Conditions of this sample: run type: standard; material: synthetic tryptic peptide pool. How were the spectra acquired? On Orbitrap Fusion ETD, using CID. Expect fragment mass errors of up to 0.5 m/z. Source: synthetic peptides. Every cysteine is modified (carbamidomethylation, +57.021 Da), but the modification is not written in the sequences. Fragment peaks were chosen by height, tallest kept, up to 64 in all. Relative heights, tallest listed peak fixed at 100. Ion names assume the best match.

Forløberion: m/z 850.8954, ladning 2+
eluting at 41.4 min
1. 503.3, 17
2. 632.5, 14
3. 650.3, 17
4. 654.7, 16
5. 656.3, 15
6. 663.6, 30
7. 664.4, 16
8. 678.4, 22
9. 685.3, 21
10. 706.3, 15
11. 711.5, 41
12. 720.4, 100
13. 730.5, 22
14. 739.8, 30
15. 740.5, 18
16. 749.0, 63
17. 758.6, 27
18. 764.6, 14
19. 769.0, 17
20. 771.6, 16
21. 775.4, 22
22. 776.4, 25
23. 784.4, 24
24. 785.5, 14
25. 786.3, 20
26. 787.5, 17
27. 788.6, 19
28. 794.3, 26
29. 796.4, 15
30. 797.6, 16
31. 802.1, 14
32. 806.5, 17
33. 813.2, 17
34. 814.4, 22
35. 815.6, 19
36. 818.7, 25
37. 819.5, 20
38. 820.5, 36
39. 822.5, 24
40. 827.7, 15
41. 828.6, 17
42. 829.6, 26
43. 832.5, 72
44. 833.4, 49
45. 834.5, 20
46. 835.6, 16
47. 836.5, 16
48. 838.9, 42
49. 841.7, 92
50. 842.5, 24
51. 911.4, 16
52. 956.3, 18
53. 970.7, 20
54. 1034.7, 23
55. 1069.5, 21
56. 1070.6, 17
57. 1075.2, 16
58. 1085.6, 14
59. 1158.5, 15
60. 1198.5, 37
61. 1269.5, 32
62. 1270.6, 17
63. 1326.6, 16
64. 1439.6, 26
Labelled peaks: y5 at 503.3, y13++ at 678.4, b6 at 656.3, b9 +QGD at 956.3, b10 +L at 1069.5, b11 +E at 1198.5, b12 +A at 1269.5, b13 +G at 1326.6, b14 +L at 1439.6, b14++ at 720.4, b15++ +G at 749.0, b7 or y15-H2O++ at 784.4, prec-H2O++ at 841.7, b10 iso1 at 1070.6, b12 iso1 at 1270.6
Candidate peptides:
  DTEGPRQGDLEAGLGW: 0.99
Mods: none
Formula: C72H109N21O27
Monoisotopic mass: 1699.7802 Da
Explained intensity: 32%
Backbone bonds with an ion: 9 of 15
Residues whose order the peaks leave open: D1-E3, G4-R6, Q7-D9